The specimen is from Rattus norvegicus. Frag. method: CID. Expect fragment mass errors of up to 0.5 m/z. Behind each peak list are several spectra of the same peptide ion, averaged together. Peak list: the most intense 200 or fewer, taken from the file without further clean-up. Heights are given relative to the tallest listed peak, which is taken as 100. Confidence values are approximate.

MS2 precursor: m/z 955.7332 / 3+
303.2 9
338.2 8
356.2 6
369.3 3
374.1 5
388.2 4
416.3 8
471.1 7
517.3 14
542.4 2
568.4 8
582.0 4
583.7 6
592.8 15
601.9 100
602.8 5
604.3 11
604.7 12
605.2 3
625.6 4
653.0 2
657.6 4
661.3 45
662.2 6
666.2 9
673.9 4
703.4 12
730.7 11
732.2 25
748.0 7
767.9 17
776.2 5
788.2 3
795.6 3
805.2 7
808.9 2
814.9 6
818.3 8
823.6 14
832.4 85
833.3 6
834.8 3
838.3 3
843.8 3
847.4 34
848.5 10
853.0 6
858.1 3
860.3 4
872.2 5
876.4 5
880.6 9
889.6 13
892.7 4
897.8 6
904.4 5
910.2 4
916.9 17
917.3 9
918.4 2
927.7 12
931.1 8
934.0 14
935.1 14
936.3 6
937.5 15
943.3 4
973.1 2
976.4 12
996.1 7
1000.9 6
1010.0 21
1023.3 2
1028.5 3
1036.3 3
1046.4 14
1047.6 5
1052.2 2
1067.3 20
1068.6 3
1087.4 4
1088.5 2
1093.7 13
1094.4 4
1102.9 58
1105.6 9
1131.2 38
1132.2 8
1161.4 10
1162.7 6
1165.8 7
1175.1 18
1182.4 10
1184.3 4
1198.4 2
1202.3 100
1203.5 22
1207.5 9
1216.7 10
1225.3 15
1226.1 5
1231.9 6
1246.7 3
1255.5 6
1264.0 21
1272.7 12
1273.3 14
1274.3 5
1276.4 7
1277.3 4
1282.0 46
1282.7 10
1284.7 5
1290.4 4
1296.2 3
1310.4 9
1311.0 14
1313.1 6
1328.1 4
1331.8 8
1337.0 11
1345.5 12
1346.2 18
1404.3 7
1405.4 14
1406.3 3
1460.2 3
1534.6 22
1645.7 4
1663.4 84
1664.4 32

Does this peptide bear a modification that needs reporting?
No, none.

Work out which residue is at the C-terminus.
R, arginine.

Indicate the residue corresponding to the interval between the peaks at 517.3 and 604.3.
The difference is 87.0, which corresponds to serine (S), residue mass 87.0.

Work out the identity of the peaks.
303.2 (y3 +GAR); 416.3 (y4 +L); 517.3 (y5 +T); 604.3 (y6 +S); 661.3 (y7 +G); 732.2 (y8 +A); 847.4 (y9 +D); 976.4 (y10 +E); 1105.6 (y11 +E); 1202.3 (y12 +P); 601.9 (y12++); 666.2 (y13++ +E); 730.7 (y14++ +E); 853.0 (y16++ +DE); 1182.4 (y21++); 1246.7 (y22++ +E); 374.1 (b3 +LME); 917.3 (b7); 1046.4 (b8 +E); 1161.4 (b9 +D); 1276.4 (b10 +D); 1405.4 (b11 +E); 703.4 (b11++); 1534.6 (b12 +E); 767.9 (b12++); 1663.4 (b13 +E); 832.4 (b13++); 880.6 (b14++ +P); 1010.0 (b16++ +EE); 1067.3 (b17++ +D); 1102.9 (b18++ +A); 1131.2 (b19++ +G); 1175.1 (b20++ +S); 1225.3 (b21++ +T); 1282.0 (b22++ +L); 1310.4 (b23++ +G); 1346.2 (b24++ +A); 1087.4 (y11-H2O); 592.8 (y12-H2O++); 356.2 (b3-H2O); 1216.7 (b21-H2O++); 1337.0 (b24-H2O++); 662.2 (y7 13C); 848.5 (y9 13C); 918.4 (b7 13C); 1047.6 (b8 13C); 1203.5 (y12 13C); 1277.3 (b10 13C); 1406.3 (b11 13C); 1664.4 (b13 13C)

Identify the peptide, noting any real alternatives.
LMEEREEEDDEEEPEEDAGSTLGAR (near certain, 99%)